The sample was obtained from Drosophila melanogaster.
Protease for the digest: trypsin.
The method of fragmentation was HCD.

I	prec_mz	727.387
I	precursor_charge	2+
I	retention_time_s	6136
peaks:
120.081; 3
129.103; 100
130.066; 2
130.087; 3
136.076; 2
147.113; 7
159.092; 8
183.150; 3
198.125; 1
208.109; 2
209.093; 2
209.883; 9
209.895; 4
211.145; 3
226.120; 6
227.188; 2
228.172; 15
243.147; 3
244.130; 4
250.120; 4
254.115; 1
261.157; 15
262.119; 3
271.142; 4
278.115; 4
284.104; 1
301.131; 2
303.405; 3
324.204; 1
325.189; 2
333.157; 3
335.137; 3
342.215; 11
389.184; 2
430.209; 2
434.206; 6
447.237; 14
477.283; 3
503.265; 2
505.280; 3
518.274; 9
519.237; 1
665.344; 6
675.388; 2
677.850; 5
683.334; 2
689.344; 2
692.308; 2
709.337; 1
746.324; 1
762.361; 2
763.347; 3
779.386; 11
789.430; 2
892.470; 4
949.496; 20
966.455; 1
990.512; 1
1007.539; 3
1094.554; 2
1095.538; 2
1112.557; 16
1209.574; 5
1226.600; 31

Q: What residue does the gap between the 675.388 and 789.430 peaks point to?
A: The peaks are 114.042 apart, matching asparagine (N) with residue mass 114.043.

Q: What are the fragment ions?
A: 147.113 -> y1+ +K, 261.157 -> y2+ +N, 447.237 -> y3+ +W, 518.274 -> y4+ +A, 665.344 -> y5+ +F, 779.386 -> y6+ +N, 892.470 -> y7+ +I, 949.496 -> y8+ +G, 1112.557 -> y9+ +Y, 1226.600 -> y10+ +N, 677.850 -> y11++ +K, 228.172 -> b2+ +VK, 342.215 -> b3+ +N, 505.280 -> b4+ +Y, 675.388 -> b6+ +GI, 789.430 -> b7+ +N, 1007.539 -> b9+ +FA, 129.103 -> y1-H2O+, 130.087 -> y1-NH3+, 243.147 -> y2-H2O+, 244.130 -> y2-NH3+, 430.209 -> y3-NH3+, 762.361 -> y6-NH3+, 1095.538 -> y9-NH3+, 1209.574 -> y10-NH3+, 211.145 -> b2-NH3+, 324.204 -> b3-H2O+, 325.189 -> b3-NH3+, 990.512 -> b9-NH3+, 477.283 -> a4+, 250.120 -> int NY-CO, 262.119 -> int NF, 278.115 -> int NY, 301.131 -> int WN, 333.157 -> int NFA, 335.137 -> int NYG, 519.237 -> int NFAW, 120.081 -> F immonium, 136.076 -> Y immonium, 159.092 -> W immonium

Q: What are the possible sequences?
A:
1. VKNYGINFAWNK: 99%

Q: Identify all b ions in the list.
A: b2, b3, b4, b6, b7 and b9.

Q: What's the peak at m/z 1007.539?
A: Peak m/z 1007.539 -> b9+: the first 9 residues (VKNYGINFA), charge 1+.

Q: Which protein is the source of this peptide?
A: NADH dehydrogenase [ubiquinone] iron-sulfur protein 4, mitochondrial (ND-18, Q9VWI0), residues 165 to 176.

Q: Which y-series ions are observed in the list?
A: y1, y2, y3, y4, y5, y6, y7, y8, y9, y10 and y11.